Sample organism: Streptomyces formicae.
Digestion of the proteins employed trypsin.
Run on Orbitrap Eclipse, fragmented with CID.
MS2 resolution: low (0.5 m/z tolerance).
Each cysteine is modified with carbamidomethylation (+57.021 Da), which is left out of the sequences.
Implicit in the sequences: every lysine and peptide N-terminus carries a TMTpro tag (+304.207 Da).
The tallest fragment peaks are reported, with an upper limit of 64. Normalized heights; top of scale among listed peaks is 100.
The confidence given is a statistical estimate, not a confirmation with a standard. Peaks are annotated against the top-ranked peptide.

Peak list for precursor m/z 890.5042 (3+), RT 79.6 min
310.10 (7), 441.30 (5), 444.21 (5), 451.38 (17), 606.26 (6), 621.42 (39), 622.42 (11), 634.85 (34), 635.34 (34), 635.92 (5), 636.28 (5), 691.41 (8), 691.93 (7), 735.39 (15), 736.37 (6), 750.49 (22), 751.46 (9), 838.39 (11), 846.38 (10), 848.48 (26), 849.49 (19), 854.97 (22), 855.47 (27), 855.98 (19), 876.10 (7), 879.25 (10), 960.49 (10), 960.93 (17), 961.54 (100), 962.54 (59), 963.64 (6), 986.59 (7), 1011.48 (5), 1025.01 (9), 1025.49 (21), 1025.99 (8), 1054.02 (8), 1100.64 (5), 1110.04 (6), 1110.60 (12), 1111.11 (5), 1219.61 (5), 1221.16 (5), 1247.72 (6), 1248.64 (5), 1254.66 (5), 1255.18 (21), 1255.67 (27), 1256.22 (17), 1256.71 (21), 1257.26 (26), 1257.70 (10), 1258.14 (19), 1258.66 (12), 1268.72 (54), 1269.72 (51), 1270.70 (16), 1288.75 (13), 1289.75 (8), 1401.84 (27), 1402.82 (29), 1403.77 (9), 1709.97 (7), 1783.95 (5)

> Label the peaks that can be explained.
961.54 b6 | 962.54 b6 M+1 | 1268.72 y9 | 1269.72 y9 M+1 | 621.42 y3 | 634.85 y9++ | 1402.82 b10 M+1 | 1401.84 b10 | 855.47 y13++ | 848.48 b5 | 750.49 y4 | 1025.49 b16++ | 451.38 y1 | 960.93 b15++ | 735.39 b4 | 1288.75 b9 | 622.42 y3 M+1 | 751.46 y4 M+1 | 1289.75 b9 M+1 | 1054.02 b17++ | 691.41 y10++ | 986.59 y6 | 606.26 b3 | 736.37 b4 M+1 | 1110.04 b18++ | 1100.64 y7 | 444.21 y5++

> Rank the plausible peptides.
TAEELLPTEIPANVHEGLK
Confidence: 0.99

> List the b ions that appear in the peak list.
b3, b4, b5, b6, b9, b10, b15, b16, b17 and b18.